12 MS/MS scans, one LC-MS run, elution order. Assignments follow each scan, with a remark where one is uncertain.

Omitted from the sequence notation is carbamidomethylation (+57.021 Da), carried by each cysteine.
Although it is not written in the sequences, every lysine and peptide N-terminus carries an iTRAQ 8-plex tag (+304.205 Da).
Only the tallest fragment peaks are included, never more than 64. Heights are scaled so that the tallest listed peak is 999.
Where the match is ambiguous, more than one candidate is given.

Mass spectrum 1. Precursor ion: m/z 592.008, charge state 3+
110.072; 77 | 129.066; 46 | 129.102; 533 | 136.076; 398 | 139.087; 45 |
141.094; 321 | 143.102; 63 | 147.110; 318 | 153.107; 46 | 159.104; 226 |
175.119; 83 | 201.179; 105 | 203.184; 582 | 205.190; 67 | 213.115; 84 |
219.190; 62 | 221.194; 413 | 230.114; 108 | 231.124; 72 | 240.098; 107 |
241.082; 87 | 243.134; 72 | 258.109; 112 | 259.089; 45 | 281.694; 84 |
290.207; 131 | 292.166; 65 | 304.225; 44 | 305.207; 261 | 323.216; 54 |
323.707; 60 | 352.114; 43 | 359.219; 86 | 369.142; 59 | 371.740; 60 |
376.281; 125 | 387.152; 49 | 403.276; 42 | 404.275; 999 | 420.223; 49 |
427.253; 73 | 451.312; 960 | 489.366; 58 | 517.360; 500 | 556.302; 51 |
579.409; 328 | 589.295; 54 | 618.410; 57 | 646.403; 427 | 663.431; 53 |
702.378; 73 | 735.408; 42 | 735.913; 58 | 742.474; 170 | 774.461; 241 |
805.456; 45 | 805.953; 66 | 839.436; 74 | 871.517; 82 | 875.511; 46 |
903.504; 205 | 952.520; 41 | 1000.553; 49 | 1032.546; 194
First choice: no peptide assigned

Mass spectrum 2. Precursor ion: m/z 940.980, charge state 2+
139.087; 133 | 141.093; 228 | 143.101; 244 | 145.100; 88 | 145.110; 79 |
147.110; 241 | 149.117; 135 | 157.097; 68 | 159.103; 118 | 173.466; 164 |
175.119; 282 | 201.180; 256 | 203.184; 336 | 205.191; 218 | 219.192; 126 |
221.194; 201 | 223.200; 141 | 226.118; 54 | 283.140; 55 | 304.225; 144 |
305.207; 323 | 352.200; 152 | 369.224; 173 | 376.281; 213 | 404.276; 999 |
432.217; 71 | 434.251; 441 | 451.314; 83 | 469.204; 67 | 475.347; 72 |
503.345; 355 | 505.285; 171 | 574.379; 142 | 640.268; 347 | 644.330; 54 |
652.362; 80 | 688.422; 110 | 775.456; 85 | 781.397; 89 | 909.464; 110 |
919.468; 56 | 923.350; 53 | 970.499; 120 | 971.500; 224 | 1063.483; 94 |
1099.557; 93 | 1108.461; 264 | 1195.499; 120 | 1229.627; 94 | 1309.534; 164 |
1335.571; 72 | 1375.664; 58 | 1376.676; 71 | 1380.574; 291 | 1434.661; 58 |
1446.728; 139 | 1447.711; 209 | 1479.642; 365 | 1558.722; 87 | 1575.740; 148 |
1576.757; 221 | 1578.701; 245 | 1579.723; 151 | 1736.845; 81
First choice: EAFEQPQTSSTPPR selected as M+2
ID confidence: firm, 99%
Runners-up: none close
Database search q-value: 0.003
Residues the ladder does not order: P6-T8, S9-T11
Annotated peaks:
b1: 434.251
y1: 175.119
y9 iso1: 971.500
y3: 369.224
b2: 505.285
y3-NH3: 352.200
y9: 970.499
b5: 909.464
b4: 781.397
b3: 652.362
y6: 644.330

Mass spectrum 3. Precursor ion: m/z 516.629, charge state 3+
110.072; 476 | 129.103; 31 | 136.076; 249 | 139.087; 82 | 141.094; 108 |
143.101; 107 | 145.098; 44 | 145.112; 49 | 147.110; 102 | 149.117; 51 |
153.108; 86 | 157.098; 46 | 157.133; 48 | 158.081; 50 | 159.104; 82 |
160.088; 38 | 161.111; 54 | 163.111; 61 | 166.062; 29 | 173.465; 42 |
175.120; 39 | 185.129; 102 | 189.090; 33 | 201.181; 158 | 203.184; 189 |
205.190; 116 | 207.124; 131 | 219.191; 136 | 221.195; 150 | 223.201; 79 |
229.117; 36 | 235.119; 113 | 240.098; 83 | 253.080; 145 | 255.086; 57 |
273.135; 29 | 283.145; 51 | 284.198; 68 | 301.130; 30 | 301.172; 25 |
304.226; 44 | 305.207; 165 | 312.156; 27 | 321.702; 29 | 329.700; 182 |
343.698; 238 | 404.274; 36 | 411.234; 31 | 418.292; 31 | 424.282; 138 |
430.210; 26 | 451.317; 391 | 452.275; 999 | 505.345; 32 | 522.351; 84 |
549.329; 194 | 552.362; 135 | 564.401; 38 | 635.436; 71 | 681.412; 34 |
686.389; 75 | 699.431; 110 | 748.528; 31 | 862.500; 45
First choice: FPHYFTK
ID confidence: firm, 99%
Runners-up: none close
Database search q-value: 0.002
Specificity: one end was not made by the enzyme
Residues the ladder does not order: none
Annotated peaks:
b1: 452.275
immonium H: 110.072
y1: 451.317
immonium Y: 136.076
b3++: 343.698
b2: 549.329
a1: 424.282
y2: 552.362
int PH-CO: 207.124
int PH: 235.119
y3: 699.431
b3: 686.389
y4: 862.500
y3-H2O: 681.412
int HY: 301.130
int HY-CO: 273.135

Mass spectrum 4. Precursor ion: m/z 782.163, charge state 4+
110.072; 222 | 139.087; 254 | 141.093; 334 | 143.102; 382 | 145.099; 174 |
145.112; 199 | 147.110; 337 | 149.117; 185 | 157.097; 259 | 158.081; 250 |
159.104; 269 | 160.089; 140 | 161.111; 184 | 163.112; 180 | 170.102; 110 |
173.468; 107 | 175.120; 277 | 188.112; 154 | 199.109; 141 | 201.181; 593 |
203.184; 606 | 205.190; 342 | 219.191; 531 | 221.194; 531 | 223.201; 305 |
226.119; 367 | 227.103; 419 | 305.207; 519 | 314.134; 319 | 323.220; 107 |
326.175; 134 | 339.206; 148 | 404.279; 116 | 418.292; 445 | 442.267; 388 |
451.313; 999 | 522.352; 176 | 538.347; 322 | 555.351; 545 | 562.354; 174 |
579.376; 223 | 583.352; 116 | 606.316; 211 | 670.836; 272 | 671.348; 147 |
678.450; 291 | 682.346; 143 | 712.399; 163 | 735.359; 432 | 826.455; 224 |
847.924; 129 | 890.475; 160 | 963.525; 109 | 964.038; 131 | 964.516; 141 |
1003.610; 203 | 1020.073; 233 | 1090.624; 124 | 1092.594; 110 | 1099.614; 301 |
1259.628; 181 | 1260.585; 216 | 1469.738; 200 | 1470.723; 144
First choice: HLPSTQENEEPQLPESPEVVQK selected as M+2
ID confidence: firm, 98%
Runners-up: none close
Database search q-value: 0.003
Residues the ladder does not order: P3-N8, P11-Q12, L13-E15, P17-V19
Annotated peaks:
y1: 451.313
b2: 555.351
b10++: 735.359
b1: 442.267
int PES: 314.134
y3: 678.450
b9++: 670.836
y2: 579.376
immonium H: 110.072
b8++: 606.316
y6: 1003.610
b10: 1469.738
y2-NH3: 562.354
y21++++: 671.348
b12++: 847.924
y7: 1090.624

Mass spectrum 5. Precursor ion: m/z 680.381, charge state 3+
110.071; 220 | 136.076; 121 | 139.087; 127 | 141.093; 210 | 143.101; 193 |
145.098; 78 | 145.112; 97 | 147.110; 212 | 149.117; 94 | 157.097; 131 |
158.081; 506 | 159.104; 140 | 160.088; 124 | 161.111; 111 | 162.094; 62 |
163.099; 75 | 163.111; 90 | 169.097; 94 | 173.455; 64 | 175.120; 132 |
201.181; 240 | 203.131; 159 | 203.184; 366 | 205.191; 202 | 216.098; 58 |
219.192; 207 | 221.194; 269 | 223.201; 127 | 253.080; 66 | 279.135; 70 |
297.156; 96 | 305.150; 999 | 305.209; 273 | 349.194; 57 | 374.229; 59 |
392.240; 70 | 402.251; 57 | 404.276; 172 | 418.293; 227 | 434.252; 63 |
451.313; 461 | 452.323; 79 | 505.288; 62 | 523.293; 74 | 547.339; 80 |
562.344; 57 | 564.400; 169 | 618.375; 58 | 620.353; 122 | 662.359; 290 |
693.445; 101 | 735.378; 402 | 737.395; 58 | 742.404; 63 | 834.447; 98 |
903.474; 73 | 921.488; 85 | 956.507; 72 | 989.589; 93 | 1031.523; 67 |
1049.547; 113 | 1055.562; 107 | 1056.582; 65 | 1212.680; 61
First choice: SLDDVSQPAQELK selected as M+1
ID confidence: firm, 99%
Runners-up: none close
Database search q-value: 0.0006
Residues the ladder does not order: L2-D3, P8-Q10
Annotated peaks:
y1: 451.313
b4: 735.378
whole tag: 305.209
y2: 564.400
b3: 620.353
b7: 1049.547
y3: 693.445
b5: 834.447
y6: 989.589
b6: 921.488
b6-H2O: 903.474
b1: 392.240
b7-H2O: 1031.523
y4-H2O++: 402.251

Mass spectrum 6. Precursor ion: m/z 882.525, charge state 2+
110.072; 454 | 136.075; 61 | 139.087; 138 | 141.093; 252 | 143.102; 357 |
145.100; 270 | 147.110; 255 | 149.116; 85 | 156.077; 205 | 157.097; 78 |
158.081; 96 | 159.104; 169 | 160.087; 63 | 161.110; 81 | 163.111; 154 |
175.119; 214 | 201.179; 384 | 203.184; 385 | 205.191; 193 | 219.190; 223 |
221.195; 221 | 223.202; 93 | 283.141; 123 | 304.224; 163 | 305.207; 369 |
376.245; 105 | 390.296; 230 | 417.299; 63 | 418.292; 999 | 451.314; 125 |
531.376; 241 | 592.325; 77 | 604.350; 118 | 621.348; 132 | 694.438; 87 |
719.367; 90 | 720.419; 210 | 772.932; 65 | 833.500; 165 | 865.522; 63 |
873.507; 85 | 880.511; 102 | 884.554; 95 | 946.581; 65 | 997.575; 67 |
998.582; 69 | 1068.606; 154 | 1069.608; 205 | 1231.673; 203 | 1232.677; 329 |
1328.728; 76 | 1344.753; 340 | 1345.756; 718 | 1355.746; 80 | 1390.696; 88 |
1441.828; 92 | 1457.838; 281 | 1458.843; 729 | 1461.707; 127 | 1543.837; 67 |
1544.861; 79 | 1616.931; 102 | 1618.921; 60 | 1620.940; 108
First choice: ILYADFKQR selected as M+2
ID confidence: firm, 99%
Runners-up: none close
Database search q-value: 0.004
Residues the ladder does not order: F6-Q8
Annotated peaks:
b1: 418.292
y8 iso1: 1345.756
y8: 1344.753
y7 iso1: 1232.677
b2: 531.376
a1: 390.296
y1: 175.119
y6 iso1: 1069.608
y7: 1231.673
y6: 1068.606
b5: 880.511
b3: 694.438
y5 iso1: 998.582
y5: 997.575
y4-NH3: 865.522
immonium Y: 136.075

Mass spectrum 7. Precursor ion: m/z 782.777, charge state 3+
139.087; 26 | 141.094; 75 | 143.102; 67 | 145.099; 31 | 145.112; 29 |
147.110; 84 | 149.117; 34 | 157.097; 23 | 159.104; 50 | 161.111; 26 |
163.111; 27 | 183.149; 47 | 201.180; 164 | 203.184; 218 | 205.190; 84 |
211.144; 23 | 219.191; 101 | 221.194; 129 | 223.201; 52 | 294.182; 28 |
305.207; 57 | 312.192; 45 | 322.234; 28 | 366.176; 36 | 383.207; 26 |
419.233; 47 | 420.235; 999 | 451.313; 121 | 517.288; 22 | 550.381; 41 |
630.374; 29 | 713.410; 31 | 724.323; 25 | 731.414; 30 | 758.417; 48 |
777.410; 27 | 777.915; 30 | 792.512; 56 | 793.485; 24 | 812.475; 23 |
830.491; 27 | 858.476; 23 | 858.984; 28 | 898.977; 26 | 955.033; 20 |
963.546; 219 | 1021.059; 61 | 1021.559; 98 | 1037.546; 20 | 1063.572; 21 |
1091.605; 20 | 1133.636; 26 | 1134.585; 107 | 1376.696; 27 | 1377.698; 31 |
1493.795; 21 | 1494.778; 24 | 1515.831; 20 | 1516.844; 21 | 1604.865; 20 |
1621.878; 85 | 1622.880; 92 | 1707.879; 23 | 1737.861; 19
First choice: DPITVPERPEDLEVK selected as M+1
ID confidence: firm, 99%
Runners-up: none close
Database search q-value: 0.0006
Residues the ladder does not order: P6-R8, P9-D11, L12-E13
Annotated peaks:
b1: 420.235
y14++: 963.546
y1: 451.313
y4: 792.512
y10++: 758.417
int PI-CO: 183.149
int PIT: 312.192
y2: 550.381
b4-H2O: 713.410
b4: 731.414
b11++ iso1: 777.915
b3: 630.374
int PIT-H2O: 294.182
y12++ iso1: 858.984
b5: 830.491
b11++: 777.410
y7: 1133.636
int PERPED: 724.323
int PI: 211.144
b5-H2O: 812.475
y12++: 858.476
b2: 517.288
y10 iso1: 1516.844
y10: 1515.831
y14-NH3++: 955.033

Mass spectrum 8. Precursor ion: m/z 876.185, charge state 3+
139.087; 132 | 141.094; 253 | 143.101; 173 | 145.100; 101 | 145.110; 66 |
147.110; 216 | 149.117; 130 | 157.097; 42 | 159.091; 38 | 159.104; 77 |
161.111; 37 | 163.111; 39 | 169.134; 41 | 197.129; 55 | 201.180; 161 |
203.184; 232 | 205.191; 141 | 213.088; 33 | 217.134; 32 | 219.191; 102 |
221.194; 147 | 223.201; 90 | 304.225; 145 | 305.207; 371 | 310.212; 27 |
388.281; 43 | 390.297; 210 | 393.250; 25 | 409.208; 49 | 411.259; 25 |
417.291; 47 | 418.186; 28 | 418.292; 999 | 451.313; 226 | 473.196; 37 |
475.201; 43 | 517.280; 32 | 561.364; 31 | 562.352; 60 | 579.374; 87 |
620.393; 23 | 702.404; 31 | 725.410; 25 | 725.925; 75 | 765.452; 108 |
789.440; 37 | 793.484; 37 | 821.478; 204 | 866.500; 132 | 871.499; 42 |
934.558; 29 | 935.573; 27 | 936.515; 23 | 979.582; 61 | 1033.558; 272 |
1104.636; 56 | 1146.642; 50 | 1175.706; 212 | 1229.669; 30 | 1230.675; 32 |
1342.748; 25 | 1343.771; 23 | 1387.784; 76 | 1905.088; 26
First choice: IPFSGKPDPVITWQK selected as M+1
ID confidence: firm, 99%
Runners-up: none close
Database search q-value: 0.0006
Residues the ladder does not order: P2-K6, P7-D8, P9-V10
Annotated peaks:
b1: 418.292
y1: 451.313
y7: 1175.706
a1: 390.297
int PFSGK: 821.478
y4: 866.500
y3: 765.452
y2: 579.374
y9: 1387.784
b8++: 725.925
y5: 979.582
y2-NH3: 562.352
y14++: 1104.636
int PDPV: 409.208
immonium W: 159.091
y2-H2O: 561.364
int GKPD: 702.404
int PVI: 310.212
int PVIT: 411.259

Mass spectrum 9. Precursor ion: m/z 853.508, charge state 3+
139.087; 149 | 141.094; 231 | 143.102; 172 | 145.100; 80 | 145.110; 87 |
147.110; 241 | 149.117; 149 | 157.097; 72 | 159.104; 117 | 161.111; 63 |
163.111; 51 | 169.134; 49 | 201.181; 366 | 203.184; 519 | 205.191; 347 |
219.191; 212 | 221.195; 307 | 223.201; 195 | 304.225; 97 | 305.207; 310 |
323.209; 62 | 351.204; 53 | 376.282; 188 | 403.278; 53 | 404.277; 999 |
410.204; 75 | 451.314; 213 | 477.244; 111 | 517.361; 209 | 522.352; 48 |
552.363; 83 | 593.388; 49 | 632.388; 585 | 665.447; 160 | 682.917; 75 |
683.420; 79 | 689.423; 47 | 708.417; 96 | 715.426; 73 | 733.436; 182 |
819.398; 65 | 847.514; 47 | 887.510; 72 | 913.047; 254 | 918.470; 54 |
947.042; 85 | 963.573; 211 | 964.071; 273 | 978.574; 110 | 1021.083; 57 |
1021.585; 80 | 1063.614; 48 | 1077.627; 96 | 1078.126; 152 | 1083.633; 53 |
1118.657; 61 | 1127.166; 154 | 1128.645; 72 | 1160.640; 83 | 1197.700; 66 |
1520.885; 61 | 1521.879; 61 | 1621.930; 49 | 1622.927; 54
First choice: VLDTPGPVLNLRPTDITK selected as M+1
ID confidence: firm, 99%
Runners-up: none close
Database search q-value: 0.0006
Residues the ladder does not order: P5-G6, P7-V8, L9-R12, P13-D15
Annotated peaks:
b1: 404.277
b3: 632.388
y15++ iso1: 964.071
y14++: 913.047
y1: 451.314
y15++: 963.573
b2: 517.361
a1: 376.282
b4: 733.436
y3: 665.447
y17++ iso1: 1078.126
y6: 978.574
y17++: 1077.627
b15++: 947.042
y2: 552.363
y16++ iso1: 1021.585
b4-H2O: 715.426
b6: 887.510
y16++: 1021.083
int PGPV: 351.204
b8: 1083.633
precursor-NH3+++: 847.514

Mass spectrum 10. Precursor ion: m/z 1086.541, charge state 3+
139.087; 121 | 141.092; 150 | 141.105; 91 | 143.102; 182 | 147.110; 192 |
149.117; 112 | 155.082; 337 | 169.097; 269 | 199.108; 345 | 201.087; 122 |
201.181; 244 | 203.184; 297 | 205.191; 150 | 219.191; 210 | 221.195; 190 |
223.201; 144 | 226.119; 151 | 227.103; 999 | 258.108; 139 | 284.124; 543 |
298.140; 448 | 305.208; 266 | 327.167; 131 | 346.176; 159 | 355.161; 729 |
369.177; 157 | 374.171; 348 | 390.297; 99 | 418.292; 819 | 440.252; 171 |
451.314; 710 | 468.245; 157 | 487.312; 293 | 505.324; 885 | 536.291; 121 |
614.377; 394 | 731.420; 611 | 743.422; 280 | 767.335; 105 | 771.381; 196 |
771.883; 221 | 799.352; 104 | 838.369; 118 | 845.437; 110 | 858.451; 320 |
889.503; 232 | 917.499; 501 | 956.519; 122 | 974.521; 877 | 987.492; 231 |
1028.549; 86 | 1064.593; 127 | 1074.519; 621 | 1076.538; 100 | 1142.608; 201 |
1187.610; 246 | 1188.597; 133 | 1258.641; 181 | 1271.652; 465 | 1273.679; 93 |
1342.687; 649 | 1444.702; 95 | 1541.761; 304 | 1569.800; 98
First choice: LSPEWGPAEAPEFPGEALSEDEYK selected as M+1
ID confidence: firm, 99%
Runners-up: none close
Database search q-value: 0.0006
Residues the ladder does not order: P3-E4, P7-A8, P11-F13, G15-E16
Annotated peaks:
int PE: 227.103
b2: 505.324
b6: 974.521
b1: 418.292
int GPAE: 355.161
y1: 451.314
b10: 1342.687
y6: 1074.519
b4: 731.420
int PGE: 284.124
b5: 917.499
b9: 1271.652
int PAE: 298.140
y2: 614.377
int PEF: 374.171
int PE-CO: 199.108
int GP: 155.082
y4: 858.451
y11: 1541.761
b2-H2O: 487.312
y3: 743.422
int PA: 169.097
y7: 1187.610
a5: 889.503
y5: 987.492
y11++ iso1: 771.883
b8: 1142.608
y11++: 771.381
y8: 1258.641
int PAEA: 369.177
int PGEAL: 468.245
int GPA: 226.119
int GEA: 258.108
int AE: 201.087
b6-H2O: 956.519
a1: 390.297
y10: 1444.702

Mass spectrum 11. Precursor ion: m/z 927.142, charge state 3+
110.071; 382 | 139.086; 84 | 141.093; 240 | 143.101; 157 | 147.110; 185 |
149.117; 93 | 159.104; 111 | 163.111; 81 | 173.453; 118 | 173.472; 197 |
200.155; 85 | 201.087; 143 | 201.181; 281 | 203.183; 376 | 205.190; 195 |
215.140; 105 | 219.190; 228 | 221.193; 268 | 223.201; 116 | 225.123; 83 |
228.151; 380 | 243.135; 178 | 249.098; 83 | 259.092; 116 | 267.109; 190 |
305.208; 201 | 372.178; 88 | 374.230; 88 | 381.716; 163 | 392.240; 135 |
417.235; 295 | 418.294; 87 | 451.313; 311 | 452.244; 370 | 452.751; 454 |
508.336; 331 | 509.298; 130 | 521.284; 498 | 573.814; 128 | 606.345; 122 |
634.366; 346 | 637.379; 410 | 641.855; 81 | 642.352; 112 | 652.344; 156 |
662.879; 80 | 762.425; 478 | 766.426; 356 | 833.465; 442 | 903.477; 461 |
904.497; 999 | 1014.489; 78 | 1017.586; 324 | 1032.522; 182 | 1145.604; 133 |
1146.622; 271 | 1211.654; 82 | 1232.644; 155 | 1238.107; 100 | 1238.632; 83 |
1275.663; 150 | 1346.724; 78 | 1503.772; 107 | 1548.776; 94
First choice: SEIQAALEEAEASLEHEEGK selected as M+1
ID confidence: tentative, 50%
Runners-up: SELQAALEEAEASLEHEEGK selected as M+1 (tentative, 50%)
Annotated peaks, taking the likeliest candidate:
b6: 904.497
b2: 521.284
b4: 762.425
y5: 903.477
b5: 833.465
y3: 637.379
immonium H: 110.071
y5++: 452.244
y4: 766.426
b3: 634.366
y2: 508.336
b7: 1017.586
y1: 451.313
b8: 1146.622
whole tag: 305.208
int EH: 267.109
y6: 1032.522
int EI: 243.135
y9++: 652.344
y8: 1232.644
b9: 1275.663
int EA: 201.087
b1: 392.240
y7: 1145.604
int EE: 259.092
y11: 1503.772
int EI-CO: 215.140
int EH-H2O: 249.098
int EI-H2O: 225.123
b10: 1346.724

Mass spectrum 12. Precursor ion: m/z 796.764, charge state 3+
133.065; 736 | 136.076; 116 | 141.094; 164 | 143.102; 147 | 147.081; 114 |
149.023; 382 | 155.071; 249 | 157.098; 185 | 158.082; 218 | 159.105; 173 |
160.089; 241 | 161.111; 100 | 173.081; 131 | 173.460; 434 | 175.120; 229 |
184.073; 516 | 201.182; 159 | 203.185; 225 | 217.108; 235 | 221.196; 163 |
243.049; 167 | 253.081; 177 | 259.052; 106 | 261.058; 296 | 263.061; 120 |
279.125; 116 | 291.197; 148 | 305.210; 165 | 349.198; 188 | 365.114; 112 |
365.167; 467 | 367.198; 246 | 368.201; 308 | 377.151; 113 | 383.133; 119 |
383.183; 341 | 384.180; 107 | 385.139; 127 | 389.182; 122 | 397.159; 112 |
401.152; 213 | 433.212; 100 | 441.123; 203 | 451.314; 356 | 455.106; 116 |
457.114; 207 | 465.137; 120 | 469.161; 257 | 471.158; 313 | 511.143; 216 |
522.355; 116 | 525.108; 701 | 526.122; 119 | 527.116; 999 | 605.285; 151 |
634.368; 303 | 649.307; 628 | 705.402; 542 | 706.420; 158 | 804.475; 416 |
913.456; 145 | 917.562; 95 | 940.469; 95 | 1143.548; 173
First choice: SLEAVITNLTQGEEYLFR selected as M+1
ID confidence: tentative, 45%
Runners-up: none close
Annotated peaks:
b4: 705.402
b5: 804.475
b3: 634.368
y1: 175.120
whole tag: 305.210
y7: 913.456
immonium Y: 136.076
b6: 917.562

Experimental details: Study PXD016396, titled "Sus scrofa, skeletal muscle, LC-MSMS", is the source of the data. organism=Sus scrofa domesticus. Weaned piglets were fed a control diet (1.31% lysine), a lysine-deficient diet (0.83%), or a lysine-deficient diet followed by rescue with the control level, to test whether satellite cells and the mTORC1 pathway mediate lysine-driven muscle growth. Longissimus dorsi muscle from day 28 was analysed by 8-plex iTRAQ proteomics, with the three diet groups multiplexed in each run. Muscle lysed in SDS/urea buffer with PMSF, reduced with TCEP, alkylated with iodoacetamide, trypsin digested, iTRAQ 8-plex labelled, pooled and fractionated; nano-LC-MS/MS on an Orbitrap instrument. Sample conditions: run type: fraction series; strain: Duroc x Landrace x Large White crossbred; material: longissimus dorsi skeletal muscle; multiplexed diets: control (1.31% lysine), lysine deficiency (0.83% lysine), lysine rescue, pooled reference; fraction: 8. The digestion used trypsin. Fragmentation by HCD; spectra measured on Orbitrap Fusion.